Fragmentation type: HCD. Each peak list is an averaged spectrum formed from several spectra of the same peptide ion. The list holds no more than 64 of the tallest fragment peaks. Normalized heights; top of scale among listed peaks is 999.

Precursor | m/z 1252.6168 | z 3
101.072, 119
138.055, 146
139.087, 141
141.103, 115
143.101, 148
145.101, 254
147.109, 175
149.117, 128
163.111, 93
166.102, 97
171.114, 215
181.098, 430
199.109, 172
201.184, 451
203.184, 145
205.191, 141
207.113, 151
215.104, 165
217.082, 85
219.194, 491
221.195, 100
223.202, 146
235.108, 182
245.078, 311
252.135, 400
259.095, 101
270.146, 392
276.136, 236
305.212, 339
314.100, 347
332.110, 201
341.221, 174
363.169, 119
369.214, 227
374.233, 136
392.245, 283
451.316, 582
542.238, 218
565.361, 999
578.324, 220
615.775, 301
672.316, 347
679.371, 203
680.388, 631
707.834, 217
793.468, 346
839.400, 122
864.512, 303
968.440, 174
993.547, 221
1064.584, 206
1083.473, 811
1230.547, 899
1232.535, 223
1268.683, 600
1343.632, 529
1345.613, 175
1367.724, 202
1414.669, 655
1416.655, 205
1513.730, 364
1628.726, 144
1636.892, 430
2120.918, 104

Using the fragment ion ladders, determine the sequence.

The neutral mass is 3754.829 Da for the 3+ precursor at m/z 1252.6168.

Starting from water plus a proton (19.018), the y series reads from the C-terminus:
y1 451.316: +432.298 = K(+304.21)
y2 565.361: +114.045 = N
y3 680.388: +115.027 = perhaps D
y4 793.468: +113.080 = L/I
y5 864.512: +71.044 = A
y6 993.547: +129.035 = E
y7 1064.584: +71.037 = A
y9 1268.683: +204.099 = possibly F + G (order not shown)
y? 1636.892: +368.209 = a gap, not read here
From the last y ion to the intact peptide (MH+): 2118.94 = a gap, not read here

b ions: N-terminus first, starting mass one proton (1.007):
b1 392.245: +391.238 = S with the terminal +304.21
b2 578.324: +186.079 = W
b3 679.371: +101.047 = T
b? 839.400: +160.029 = possibly C + G (order not shown)
b? 968.440: +129.040 = E
b? 1083.473: +115.033 = D
b? 1230.547: +147.074 = F
b? 1343.632: +113.085 = L/I
b? 1414.669: +71.037 = A
b? 1513.730: +99.061 = V

Given the precursor mass, the b ion at 1513.730 and the y ion at 1636.892 break bonds that are 606.22 apart: a gap, not read here

Sequence with mass gaps: [iTRAQ8plex]-SWT[160.029 Da]EDFLAV[606.22 Da][368.209 Da][204.099 Da]AEAL[115.027 Da]NK[iTRAQ8plex]. Each L may be isoleucine.

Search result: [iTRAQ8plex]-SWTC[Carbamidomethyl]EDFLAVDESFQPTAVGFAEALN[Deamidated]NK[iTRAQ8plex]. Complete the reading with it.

160.029 = C[Carbamidomethyl] (calculated 160.031)
606.22 = DESFQ (calculated 606.229)
368.209 = PTAV (calculated 368.206)
204.099 = GF (calculated 204.090)
115.027 = N[Deamidated] (calculated 115.027)
Calculated mass 3754.829 Da; observed 3754.829 Da.

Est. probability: 98%
Peaks accounted for:
- 565.361: y_2
- 1230.547: b_7
- 1083.473: b_6
- 1414.669: b_9
- 680.388: y_3
- 1268.683: y_9
- 451.316: y_1
- 1343.632: b_8
- 1636.892: y_13
- 181.098: internal PT-H2O
- 252.135: internal PTA-H2O
- 270.146: internal PTA
- 1513.730: b_10
- 314.100: internal DES-H2O
- 793.468: y_4
- 305.212: whole tag
- 245.078: internal ED
- 864.512: y_5
- 392.245: b_1
- 276.136: internal FQ
- 369.214: internal PTAV
- 993.547: y_6
- 578.324: b_2
- 171.114: internal AV
- 1064.584: y_7
- 679.371: b_3
- 1367.724: y_10
- 332.110: internal DES
- 235.108: internal SF
- 968.440: b_5
- 199.109: internal PT
- 215.104: internal VD
- 207.113: internal SF-CO
- 1628.726: b_11
- 839.400: b_4
- 363.169: internal SFQ
- 101.072: Q immonium
- 217.082: internal ES